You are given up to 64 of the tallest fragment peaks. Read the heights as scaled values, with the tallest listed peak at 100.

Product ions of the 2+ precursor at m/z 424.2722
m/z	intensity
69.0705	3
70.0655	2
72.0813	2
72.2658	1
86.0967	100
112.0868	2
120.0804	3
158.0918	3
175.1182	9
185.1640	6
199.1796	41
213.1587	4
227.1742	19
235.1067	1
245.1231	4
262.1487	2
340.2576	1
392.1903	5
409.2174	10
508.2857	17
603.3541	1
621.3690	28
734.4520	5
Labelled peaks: 72.0813 imm(V); 86.0967 imm(L/I); 112.0868 imm(R-NH3); 120.0804 imm(F); 158.0918 y1-NH3; 175.1182 y1; 185.1640 int IV-CO; 199.1796 a2; 213.1587 int IV; 227.1742 b2; 235.1067 int FS; 245.1231 y2-NH3; 262.1487 y2; 340.2576 b3; 392.1903 y3-NH3; 409.2174 y3; 508.2857 y4; 603.3541 y5-H2O; 621.3690 y5; 734.4520 y6
ID: ILIVFSR
Estimated probability: 99%
Runners-up: -
PTMs: none | Elemental formula: C41H70N10O9 | Theoretical neutral mass: 846.5327 Da | Cleavages seen: 6 of 6 | Protein match: Uncharacterized protein (NITMOv2_1058, A0A0K2G9F8) | Position in protein: 415-421 | Observed mass: 846.530 Da

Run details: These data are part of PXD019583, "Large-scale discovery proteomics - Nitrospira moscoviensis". Sampled organism(s): Nitrospira moscoviensis. Recorded for this sample: run type: fraction series; strain: M-1; genome: NZ_CP011801.1; material: cells; medium: NOB mineral salts medium with nitrite; setting: membrane bioreactor, steady state; extract: soluble protein fraction, high pH reversed-phase fractionated; fraction: high pH fraction 8. Protein cleavage by trypsin. The instrument in this experiment was Q Exactive.